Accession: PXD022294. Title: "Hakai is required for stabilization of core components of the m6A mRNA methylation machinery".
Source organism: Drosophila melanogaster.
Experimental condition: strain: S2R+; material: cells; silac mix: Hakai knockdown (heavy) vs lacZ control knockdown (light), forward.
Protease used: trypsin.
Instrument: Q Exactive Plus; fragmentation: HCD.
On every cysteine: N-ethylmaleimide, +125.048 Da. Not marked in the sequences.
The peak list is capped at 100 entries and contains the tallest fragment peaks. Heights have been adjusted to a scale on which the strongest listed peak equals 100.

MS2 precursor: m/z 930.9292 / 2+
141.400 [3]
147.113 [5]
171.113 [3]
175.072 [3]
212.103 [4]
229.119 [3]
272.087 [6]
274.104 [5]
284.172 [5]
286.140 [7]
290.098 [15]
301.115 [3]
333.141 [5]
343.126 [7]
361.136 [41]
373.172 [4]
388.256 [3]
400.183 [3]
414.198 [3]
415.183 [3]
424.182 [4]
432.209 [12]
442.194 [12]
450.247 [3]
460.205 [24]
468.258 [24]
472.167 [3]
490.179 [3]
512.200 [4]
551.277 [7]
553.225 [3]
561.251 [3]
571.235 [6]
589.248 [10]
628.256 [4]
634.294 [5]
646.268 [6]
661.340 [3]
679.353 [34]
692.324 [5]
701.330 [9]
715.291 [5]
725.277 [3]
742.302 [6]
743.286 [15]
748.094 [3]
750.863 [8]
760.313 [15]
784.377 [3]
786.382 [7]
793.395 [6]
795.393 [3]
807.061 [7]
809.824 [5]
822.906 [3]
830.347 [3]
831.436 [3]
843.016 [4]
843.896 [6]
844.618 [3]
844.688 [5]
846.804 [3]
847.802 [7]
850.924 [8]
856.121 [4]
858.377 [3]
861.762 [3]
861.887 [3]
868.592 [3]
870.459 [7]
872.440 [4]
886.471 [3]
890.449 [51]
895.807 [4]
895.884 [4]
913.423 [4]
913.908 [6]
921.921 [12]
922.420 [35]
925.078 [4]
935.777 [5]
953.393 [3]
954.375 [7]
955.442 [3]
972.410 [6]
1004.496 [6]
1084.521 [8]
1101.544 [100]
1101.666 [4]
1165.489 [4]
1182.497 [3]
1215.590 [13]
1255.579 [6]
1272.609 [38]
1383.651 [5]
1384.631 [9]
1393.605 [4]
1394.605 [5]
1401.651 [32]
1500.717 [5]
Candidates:
1. SSDAVEGNPNPNPNPSHK | 0.99
Modifications: none | Formula: C76H117N25O30 | Precursor error: +2.2 ppm | Share of listed intensity explained: 81% | Bond coverage: 14 of 17 | Protein: Integrator complex subunit 14 (IntS14, Q9VPY0) | Residues the ladder does not order: P13-N14, P15-S16
Identified fragments:
147.113	y1
284.172	y2
468.258	y4
679.353	y6
793.395	y7
890.449	y8
1004.496	y9
1101.544	y10
551.277	y10 2+
1215.590	y11
1272.609	y12
1401.651	y13
701.330	y13 2+
1500.717	y14
750.863	y14 2+
786.382	y15 2+
843.896	y16 2+
175.072	b2
290.098	b3
361.136	b4
460.205	b5
589.248	b6
646.268	b7
760.313	b8
1182.497	b12
1393.605	b14
450.247	y4-H2O
661.340	y6-H2O
872.440	y8-H2O
1084.521	y10-NH3
1255.579	y12-NH3
1383.651	y13-H2O
1384.631	y13-NH3
692.324	y13-H2O 2+
272.087	b3-H2O
343.126	b4-H2O
442.194	b5-H2O
571.235	b6-H2O
628.256	b7-H2O
742.302	b8-H2O
743.286	b8-NH3
953.393	b10-H2O
954.375	b10-NH3
333.141	a4
432.209	a5
561.251	a6
921.921	prec-H2O 2+
922.420	prec-NH3 2+
171.113	int. AV
212.103	int. NP
229.119	int. VE
274.104	int. SDA
286.140	int. DAV
301.115	int. EGN
373.172	int. SDAV
400.183	int. VEGN
415.183	int. DAVE
634.294	int. PNPNPN
1394.605	b14 13C